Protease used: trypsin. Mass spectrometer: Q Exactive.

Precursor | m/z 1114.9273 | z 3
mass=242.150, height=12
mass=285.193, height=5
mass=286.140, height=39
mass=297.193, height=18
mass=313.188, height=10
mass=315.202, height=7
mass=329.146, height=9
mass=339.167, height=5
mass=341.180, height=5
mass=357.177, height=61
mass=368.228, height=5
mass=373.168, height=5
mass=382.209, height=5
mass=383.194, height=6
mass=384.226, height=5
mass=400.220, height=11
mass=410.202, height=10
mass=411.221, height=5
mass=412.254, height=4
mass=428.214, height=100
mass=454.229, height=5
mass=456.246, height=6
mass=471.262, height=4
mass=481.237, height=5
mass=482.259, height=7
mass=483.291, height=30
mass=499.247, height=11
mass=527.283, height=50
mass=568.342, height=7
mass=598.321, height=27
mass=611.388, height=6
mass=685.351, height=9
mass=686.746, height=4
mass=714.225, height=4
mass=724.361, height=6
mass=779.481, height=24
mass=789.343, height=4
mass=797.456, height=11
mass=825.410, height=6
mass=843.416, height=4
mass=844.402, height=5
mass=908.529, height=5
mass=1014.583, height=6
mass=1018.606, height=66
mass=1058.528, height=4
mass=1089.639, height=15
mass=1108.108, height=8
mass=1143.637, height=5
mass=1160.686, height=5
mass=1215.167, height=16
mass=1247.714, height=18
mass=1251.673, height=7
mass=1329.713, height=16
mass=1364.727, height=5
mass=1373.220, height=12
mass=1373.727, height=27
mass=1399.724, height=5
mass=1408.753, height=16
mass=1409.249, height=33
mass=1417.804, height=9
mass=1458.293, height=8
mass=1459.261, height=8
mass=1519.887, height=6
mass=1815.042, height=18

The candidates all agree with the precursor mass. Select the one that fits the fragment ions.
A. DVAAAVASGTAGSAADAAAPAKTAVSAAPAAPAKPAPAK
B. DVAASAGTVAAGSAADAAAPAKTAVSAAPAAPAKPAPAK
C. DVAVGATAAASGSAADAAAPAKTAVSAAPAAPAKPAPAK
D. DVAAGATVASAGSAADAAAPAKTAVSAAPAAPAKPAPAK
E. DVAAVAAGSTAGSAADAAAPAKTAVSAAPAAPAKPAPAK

Best fit: A
For the b and y ions, the match counts are 25 for A, 17 for B, 17 for C, 19 for D and 22 for E.

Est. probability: 99%
Explained peaks: y5++ at 242.150, b3+ at 286.140, y3-H2O+ at 297.193, internal-VAAA at 313.188, y3+ at 315.202, internal-AADA at 329.146, b4-H2O+ at 339.167, b4+ at 357.177, y4-H2O+ at 368.228, a5+ at 400.220, b5-H2O+ at 410.202, b5+ at 428.214, y5+ at 483.291, b6+ at 527.283, internal-PAKTAV at 568.342, b7+ at 598.321, y6+ at 611.388, b8+ at 685.351, b9-H2O+ at 724.361, y8+ at 779.481, b10-H2O+ at 825.410, b10+ at 843.416, y23++ at 1014.583, y11+ at 1018.606, b13+ at 1058.528, y12+ at 1089.639, y13-NH3+ at 1143.637, y13+ at 1160.686, y28++ at 1215.167, y14+ at 1247.714, y31++ at 1329.713, y32-NH3++ at 1364.727, y32++ at 1373.220, y32++ isotope at 1373.727, y33-H2O++ at 1399.724, y33++ at 1408.753, y33++ isotope at 1409.249, y16+ at 1417.804, y34++ at 1458.293, y20+ at 1815.042